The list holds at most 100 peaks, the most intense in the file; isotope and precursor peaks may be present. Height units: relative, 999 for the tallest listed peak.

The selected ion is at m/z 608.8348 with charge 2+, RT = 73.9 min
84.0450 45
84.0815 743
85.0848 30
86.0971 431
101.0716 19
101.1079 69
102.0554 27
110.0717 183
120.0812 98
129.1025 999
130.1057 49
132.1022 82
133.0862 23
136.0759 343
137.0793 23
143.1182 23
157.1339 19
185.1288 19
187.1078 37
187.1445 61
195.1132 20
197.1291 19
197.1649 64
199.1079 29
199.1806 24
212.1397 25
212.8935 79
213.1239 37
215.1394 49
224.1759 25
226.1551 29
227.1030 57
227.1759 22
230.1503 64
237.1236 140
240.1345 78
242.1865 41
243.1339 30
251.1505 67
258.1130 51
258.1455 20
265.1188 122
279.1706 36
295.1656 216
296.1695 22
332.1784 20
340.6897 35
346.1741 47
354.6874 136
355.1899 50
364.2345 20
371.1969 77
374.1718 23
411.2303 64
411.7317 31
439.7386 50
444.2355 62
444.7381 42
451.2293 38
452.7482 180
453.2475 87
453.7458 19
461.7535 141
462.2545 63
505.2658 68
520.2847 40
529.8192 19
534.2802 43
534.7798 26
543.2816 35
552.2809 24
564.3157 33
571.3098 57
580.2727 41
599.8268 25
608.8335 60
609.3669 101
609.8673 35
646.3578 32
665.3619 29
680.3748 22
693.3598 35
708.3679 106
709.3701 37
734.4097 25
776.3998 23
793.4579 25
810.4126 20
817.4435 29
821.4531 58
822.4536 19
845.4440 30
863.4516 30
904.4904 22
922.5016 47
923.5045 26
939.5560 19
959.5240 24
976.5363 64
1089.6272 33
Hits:
1) KEAELHLTYL (near certain, 99%)
PTMs: none
Calculated mass: 1215.6499 Da
From protein: RING finger protein 214 (RNF214, Q8ND24)
Location: 372-381
Protein's organism: Homo sapiens
Identified fragments: 84.0815 (K-NH3 immonium), 86.0971 (L/I immonium), 136.0759 (Y immonium), 295.1656 (y2), 110.0717 (H immonium), 452.7482 (b8-H2O++), 461.7535 (b8++), 354.6874 (b6++), 708.3679 (b6), 453.2475 (b8-H2O++ iso1), 132.1022 (y1), 240.1345 (b2-H2O), 101.1079 (a1), 411.2303 (b7++), 230.1503 (a2), 462.2545 (b8++ iso1), 608.8335 (parent++), 821.4531 (b7), 571.3098 (b5), 355.1899 (b6++ iso1), 922.5016 (b8), 346.1741 (b6-NH3++), 84.0450 (E-H2O immonium), 534.2802 (b9-H2O++), 451.2293 (int. AELH), 709.3701 (b6 iso1), 543.2816 (b9++), 646.3578 (y5), 411.7317 (b7++ iso1), 85.0848 (K-NH3 immonium iso1), 102.0554 (E immonium), 534.7798 (b9-H2O++ iso1), 923.5045 (b8 iso1), 599.8268 (parent-H2O++), 793.4579 (a7), 959.5240 (y8), 137.0793 (Y immonium iso1), 296.1695 (y2 iso1), 904.4904 (b8-H2O), 680.3748 (a6), 258.1455 (b2), 364.2345 (int. LHL), 822.4536 (b7 iso1), 453.7458 (b8-H2O++ iso2)

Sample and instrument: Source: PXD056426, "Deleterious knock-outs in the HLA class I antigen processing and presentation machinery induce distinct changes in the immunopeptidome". Sample species: Homo sapiens. Sample conditions: strain: HAP1; material: cultured cells; extract: HLA class I immunopeptides (W6/32 immunoprecipitation). Digestion: none; peptides measured without protease treatment. MS instrument: Q Exactive HF | fragmentation: HCD.